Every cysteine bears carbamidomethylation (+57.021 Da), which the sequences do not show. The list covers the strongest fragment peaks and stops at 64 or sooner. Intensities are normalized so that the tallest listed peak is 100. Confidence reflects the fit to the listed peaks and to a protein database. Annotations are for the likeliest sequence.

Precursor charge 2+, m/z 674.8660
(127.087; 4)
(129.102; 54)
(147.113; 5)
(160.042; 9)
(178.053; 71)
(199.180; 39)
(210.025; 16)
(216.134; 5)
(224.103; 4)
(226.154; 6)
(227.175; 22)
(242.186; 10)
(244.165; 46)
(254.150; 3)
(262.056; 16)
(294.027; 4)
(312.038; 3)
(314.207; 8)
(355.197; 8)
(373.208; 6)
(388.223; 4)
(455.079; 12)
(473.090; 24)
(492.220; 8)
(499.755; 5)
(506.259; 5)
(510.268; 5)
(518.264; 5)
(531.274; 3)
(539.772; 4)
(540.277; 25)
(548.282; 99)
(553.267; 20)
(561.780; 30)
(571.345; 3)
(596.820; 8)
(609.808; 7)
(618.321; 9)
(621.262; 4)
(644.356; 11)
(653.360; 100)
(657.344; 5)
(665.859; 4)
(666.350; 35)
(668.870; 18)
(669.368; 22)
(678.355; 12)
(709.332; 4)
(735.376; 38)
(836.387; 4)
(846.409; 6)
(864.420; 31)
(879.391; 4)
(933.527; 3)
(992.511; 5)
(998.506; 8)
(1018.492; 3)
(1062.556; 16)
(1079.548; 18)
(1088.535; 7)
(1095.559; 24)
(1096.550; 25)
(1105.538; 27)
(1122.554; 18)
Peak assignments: b6-H2O+ (653.360), y1-H2O+ (129.102), y2+ (244.165), a2+ (199.180), y7+ (735.376), p-NH3++ (666.350), y8+ (864.420), y10++ (561.780), b2+ (227.175), y10-NH3++ (553.267), y10+ (1122.554), y6+ (678.355), y11++ (618.321), y3-H2O+ (355.197), b3+ (314.207), y11-NH3++ (609.808), b10-NH3+ (1088.535), y2-H2O+ (226.154), y3+ (373.208), y8-H2O+ (846.409), y1+ (147.113), y9++ (518.264), y4+ (510.268), p-H2O++ (665.859), y9-NH3+ (1018.492)
Match: LLSK[Carbamyl]EGPAHEPK (confidence 90%)
PTMs: carbamylation on K4 | Elemental formula: C59H97N17O19 | Protein's organism: Homo sapiens | Precursor neutral mass: 1347.717 Da

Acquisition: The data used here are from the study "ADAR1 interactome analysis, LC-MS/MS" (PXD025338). The specimen is from Homo sapiens. Sample conditions: strain: HEK-293T; material: cells. The protease used was trypsin. The measurements used Q Exactive as the mass spectrometer and HCD for fragmentation.